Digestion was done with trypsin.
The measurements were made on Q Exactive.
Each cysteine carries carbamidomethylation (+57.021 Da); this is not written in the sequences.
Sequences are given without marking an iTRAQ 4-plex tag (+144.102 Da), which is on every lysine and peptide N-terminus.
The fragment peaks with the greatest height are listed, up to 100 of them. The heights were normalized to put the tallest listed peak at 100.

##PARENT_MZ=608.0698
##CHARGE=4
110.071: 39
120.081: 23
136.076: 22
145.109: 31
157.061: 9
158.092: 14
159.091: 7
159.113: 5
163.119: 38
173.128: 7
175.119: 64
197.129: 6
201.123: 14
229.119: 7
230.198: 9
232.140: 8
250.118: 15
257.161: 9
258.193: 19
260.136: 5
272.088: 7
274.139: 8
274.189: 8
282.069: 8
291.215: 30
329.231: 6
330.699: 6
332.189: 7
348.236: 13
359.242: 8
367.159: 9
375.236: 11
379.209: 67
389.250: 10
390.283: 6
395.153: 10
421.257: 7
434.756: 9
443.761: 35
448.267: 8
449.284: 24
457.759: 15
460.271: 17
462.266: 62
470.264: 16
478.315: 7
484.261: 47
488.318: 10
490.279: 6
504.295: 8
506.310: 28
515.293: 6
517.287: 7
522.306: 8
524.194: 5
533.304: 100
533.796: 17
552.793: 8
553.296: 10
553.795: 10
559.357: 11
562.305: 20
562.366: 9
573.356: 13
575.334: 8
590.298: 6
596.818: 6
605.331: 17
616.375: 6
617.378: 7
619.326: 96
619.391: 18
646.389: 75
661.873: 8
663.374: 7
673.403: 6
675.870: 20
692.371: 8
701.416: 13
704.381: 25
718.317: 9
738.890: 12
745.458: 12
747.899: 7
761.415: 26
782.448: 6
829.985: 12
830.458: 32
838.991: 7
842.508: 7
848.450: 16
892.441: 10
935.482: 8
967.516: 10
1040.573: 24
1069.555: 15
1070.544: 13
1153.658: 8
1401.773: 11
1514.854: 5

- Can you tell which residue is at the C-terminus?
  R = arginine.

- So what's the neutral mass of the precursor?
  2428.250 Da, calculated as (m/z − 1.00728) × 4.

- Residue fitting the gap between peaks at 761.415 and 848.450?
  The interval measures 87.035 and matches serine (S), residue mass 87.032.

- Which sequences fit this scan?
  LAMLQEHVGNLGSSSDLASTVR (confidence 0.99)

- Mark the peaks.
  {"y(1)": 175.119, "y(2)": 274.189, "y(3)": 375.236, "y(4)": 462.266, "y(5)": 533.304, "y(6)": 646.389, "y(7)": 761.415, "y(8)": 848.450, "y(9)": 935.482, "y(12)(2+)": 596.818, "b(1)": 258.193, "b(2)": 329.231, "b(3)": 460.271, "b(4)": 573.356, "b(5)": 701.416, "b(6)": 830.458, "b(7)": 967.516, "b(7)(2+)": 484.261, "b(8)(2+)": 533.796, "b(9)(2+)": 562.305, "b(10)(2+)": 619.326, "b(11)(2+)": 675.870, "b(12)(2+)": 704.381, "b(13)(2+)": 747.899, "b(16)(2+)": 892.441, "y(1)-NH3": 158.092, "y(2)-NH3": 257.161, "y(5)-H2O": 515.293, "b(9)-H2O(2+)": 553.296, "b(9)-NH3(2+)": 553.795, "b(13)-H2O(2+)": 738.890, "a(1)": 230.198, "int TV-CO": 173.128, "int TV": 201.123, "int DL": 229.119, "imm H": 110.071, "intact tag": 145.109}